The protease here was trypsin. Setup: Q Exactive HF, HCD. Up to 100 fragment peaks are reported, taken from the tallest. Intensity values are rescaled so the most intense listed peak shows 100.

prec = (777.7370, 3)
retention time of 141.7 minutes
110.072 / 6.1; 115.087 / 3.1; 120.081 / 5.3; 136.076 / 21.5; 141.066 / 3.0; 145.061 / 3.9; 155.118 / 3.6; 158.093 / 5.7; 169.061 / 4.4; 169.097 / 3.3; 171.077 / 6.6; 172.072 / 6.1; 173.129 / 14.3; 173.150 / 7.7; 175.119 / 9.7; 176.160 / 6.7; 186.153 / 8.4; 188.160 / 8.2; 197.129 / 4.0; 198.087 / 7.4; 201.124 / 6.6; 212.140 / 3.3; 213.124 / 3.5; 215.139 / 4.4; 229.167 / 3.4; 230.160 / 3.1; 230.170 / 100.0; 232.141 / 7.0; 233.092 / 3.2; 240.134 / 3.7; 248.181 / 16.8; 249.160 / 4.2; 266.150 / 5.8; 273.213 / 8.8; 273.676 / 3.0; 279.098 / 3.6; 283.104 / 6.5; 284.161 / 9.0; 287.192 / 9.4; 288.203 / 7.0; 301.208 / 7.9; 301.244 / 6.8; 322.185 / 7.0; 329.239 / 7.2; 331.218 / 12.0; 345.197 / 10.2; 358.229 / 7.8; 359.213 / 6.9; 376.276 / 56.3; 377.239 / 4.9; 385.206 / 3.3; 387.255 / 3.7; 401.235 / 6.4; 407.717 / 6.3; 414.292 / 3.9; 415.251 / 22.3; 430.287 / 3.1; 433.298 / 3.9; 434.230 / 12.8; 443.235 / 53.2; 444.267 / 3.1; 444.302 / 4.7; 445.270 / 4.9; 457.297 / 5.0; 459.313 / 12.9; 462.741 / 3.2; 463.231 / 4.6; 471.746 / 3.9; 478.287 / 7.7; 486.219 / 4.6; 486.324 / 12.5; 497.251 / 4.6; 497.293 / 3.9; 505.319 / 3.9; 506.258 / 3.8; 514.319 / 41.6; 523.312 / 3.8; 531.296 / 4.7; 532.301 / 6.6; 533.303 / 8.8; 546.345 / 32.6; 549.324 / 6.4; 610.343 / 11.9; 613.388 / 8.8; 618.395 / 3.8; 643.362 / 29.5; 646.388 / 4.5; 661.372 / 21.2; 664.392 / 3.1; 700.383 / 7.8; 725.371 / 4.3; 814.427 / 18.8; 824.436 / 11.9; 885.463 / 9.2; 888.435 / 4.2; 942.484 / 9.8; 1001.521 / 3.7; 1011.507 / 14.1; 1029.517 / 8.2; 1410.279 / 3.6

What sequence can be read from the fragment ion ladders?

Since the precursor at m/z 777.7370 has charge 3+, its neutral mass is 2330.189 Da.

y series read C-terminus first; origin at water plus a proton (19.018):
y1 376.276: +357.258 = K(+229.16)
y2 523.312: +147.036 = M(+15.99)
y3 610.343: +87.031 = S
y4 725.371: +115.028 = D
y5 888.435: +163.064 = Y
y6 1001.521: +113.086 = L/I
MH+ exceeds the last y ion by 1329.68, corresponding to an open gap

The b series is read from the N-terminus and starts from a proton (1.007):
b1 287.192: +286.185 = G with the terminal +229.16
b2 415.251: +128.059 = Q
b3 514.319: +99.068 = V
b4 643.362: +129.043 = E
b5 700.383: +57.021 = G
b6 814.427: +114.044 = N
b7 885.463: +71.036 = A
b8 942.484: +57.021 = G
b9 1029.517: +87.033 = S

Between the cleavages of b 1029.517 and y 1001.521, by the precursor mass: 301.17 = an open gap

Reading, N- to C-terminus: (+229.16)-GQVEGNAGS<gap 301.17>LYDSM(+15.99)K(+229.16) (unresolved stretches are given as masses). Leu and Ile weigh the same, so both are written L.

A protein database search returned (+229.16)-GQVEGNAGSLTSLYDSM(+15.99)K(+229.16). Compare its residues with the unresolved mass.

The gap of 301.17 is LTS, calculated 301.164.
Its calculated mass is 2330.183 Da, and the precursor gives 2330.189.

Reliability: firm
Assignments:
136.076,Imm-Y
230.170,whole tag
287.192,b1
376.276,y1
387.255,a2
415.251,b2
459.313,y2-CH4SO
486.324,a3
497.293,b3-NH3
514.319,b3
523.312,y2
546.345,y3-CH4SO
610.343,y3
643.362,b4
661.372,y4-CH4SO
700.383,b5
725.371,y4
814.427,b6
824.436,y5-CH4SO
885.463,b7
888.435,y5
942.484,b8
1001.521,y6
1011.507,b9-H2O
1029.517,b9